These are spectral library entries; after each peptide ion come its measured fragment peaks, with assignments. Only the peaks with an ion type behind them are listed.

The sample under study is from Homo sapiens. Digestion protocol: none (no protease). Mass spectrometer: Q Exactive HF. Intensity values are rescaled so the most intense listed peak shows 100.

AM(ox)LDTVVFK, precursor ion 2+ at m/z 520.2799
72.082 50.6 = immonium V
74.061 11.4 = immonium T
84.081 27.7 = immonium K-NH3
86.097 100.0 = immonium L/I
120.081 66.8 = immonium F
129.102 61.6 = y1-H2O
130.086 22.3 = y1-NH3
147.113 47.6 = y1
155.081 25.5 = b2-CH4SO
219.080 52.6 = b2
276.172 6.3 = y2-H2O
294.181 55.7 = y2
298.141 11.4 = internal DTV-H2O
316.150 10.7 = internal DTV
330.165 35.7 = internal LDT
393.250 31.4 = y3
415.219 7.9 = internal DTVV
429.235 11.5 = internal LDTV
484.242 8.3 = b5-CH4SO
488.280 27.0 = parent-CH4SO^2+
593.366 14.8 = y5
682.375 10.0 = b7-CH4SO
708.390 53.6 = y6
821.476 90.8 = y7
P(correct): 0.99

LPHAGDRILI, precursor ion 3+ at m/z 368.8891
86.097 100.0 = immonium L/I
110.072 21.2 = immonium H
132.102 11.5 = y1
207.124 6.2 = internal PH-CO
209.103 7.7 = internal HA
235.119 31.8 = internal PH
496.288 3.9 = y9^2+
514.370 2.0 = y4
634.304 14.1 = internal PHAGDR
686.420 25.4 = y6
747.388 17.6 = b7
757.456 68.3 = y7
832.477 11.8 = a8
860.472 11.0 = b8
894.514 47.9 = y8
P(correct): 0.99

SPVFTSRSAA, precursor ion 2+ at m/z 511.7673
72.082 33.9 = immonium V
120.081 4.7 = immonium F
157.098 24.0 = a2
169.134 11.5 = internal PV-CO
185.092 27.7 = b2
197.129 9.3 = internal PV
266.150 3.5 = b3-H2O
284.161 16.4 = b3
403.235 2.2 = a4
431.230 2.6 = b4
459.248 1.2 = y9-H2O^2+
491.258 10.2 = y5
592.306 45.9 = y6
721.364 5.1 = y7-H2O
739.375 100.0 = y7
775.414 1.4 = b7
838.443 35.7 = y8
935.495 14.5 = y9
1022.533 4.3 = parent
P(correct): 0.99

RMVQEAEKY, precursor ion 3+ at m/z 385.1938
84.045 91.3 = immonium E-H2O
84.082 38.2 = immonium K-NH3
101.072 34.4 = immonium Q
102.056 36.4 = immonium E
104.054 5.7 = immonium M
136.076 28.4 = immonium Y
182.082 17.0 = y1
258.144 6.7 = b4^2+
260.154 25.0 = a2
271.123 4.3 = b2-NH3
288.149 84.4 = b2
293.150 5.2 = y2-NH3
310.177 40.5 = y2
349.173 15.6 = b6-H2O^2+
359.223 53.0 = a3
387.218 100.0 = b3
421.209 13.2 = y3-H2O
439.220 13.4 = y3
487.284 11.3 = a4
510.257 26.2 = y4
515.277 41.7 = b4
616.325 8.2 = a5
621.290 13.7 = y5-H2O
627.293 8.1 = b5-NH3
639.301 12.4 = y5
644.321 20.6 = b5
750.331 11.7 = y6-NH3
P(correct): 0.99

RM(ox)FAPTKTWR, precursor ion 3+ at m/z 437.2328
120.081 77.2 = immonium F
175.119 33.5 = y1
261.628 6.1 = b4^2+
304.143 21.3 = b2
361.197 19.6 = y2
387.214 16.3 = b3-CH4SO
394.723 6.5 = y6^2+
415.901 27.5 = parent-CH4SO^3+
423.216 7.6 = a3
431.228 7.0 = parent-H2O^3+
451.211 55.1 = b3
458.251 72.1 = b4-CH4SO
462.246 100.0 = y3
494.255 8.3 = a4
517.276 6.5 = internal TKTW
522.248 57.1 = b4
573.315 6.0 = y4-NH3
590.341 55.3 = y4
656.353 7.4 = b6-CH4SO
673.380 7.7 = y5-H2O
691.388 58.9 = y5
770.429 8.2 = y6-H2O
771.422 7.6 = y6-NH3
788.442 51.6 = y6
P(correct): 0.99